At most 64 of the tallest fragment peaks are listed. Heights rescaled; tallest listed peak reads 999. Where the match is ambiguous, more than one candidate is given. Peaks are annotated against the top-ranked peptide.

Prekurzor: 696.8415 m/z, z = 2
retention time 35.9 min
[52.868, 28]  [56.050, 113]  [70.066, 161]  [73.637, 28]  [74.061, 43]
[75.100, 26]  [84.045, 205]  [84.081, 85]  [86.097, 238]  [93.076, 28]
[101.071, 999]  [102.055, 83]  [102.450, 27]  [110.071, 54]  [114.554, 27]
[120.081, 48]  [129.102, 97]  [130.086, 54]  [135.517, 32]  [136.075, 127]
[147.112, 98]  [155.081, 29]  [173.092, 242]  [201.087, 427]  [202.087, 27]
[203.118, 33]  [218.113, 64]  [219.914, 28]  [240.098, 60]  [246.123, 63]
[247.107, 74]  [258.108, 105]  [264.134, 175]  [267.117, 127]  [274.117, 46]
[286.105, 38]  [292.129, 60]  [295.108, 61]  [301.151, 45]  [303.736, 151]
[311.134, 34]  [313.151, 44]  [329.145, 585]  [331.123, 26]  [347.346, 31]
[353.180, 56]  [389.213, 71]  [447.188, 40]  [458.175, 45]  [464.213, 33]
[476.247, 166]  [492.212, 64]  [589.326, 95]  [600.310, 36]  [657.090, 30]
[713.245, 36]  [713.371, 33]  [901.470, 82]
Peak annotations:
* 70.066 = imm P
* 84.045 = imm E-H2O
* 84.081 = imm K-NH3
* 86.097 = imm L/I
* 101.071 = imm Q
* 102.055 = imm E
* 129.102 = y1-H2O
* 130.086 = y1-NH3
* 136.075 = imm Y
* 147.112 = y1
* 173.092 = a2
* 201.087 = b2
* 240.098 = internal-EQ-H2O
* 258.108 = internal-EQ
* 264.134 = internal-QY-CO
* 292.129 = internal-QY
* 301.151 = a3
* 311.134 = b3-H2O
* 313.151 = internal-PSQ
* 329.145 = b3
* 389.213 = y4
* 464.213 = a4
* 476.247 = y5
* 492.212 = b4
* 589.326 = y6
* 901.470 = y9
Candidates:
* AEQYPSQLSGGQK (prob. 0.99)
Mods: none
Chemical formula: C59H93N17O22
Mass error: +0.2 ppm
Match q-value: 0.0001
Order taken from the database: A1-E2, P5-Q7, G10-Q12

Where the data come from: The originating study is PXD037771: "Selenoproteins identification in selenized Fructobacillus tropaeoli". Sample organism: Fructobacillus tropaeoli. The study examines how the lactic acid bacterium Fructobacillus tropaeoli CRL 2034 makes selenoproteins. Cells were grown with 0 or 5 ppm selenium, and their cell-free extracts were separated by size-exclusion chromatography with selenium detection by ICP-MS. The main selenium peak was then digested and analysed by shotgun proteomics. The sample: strain: CRL 2034; material: cell-free extract; medium: MRSf; time: 24 h growth; extract: size-exclusion chromatography selenium peak fraction, trypsin digest. Enzyme used for proteolysis: trypsin. Run on Q Exactive HF, fragmented with HCD.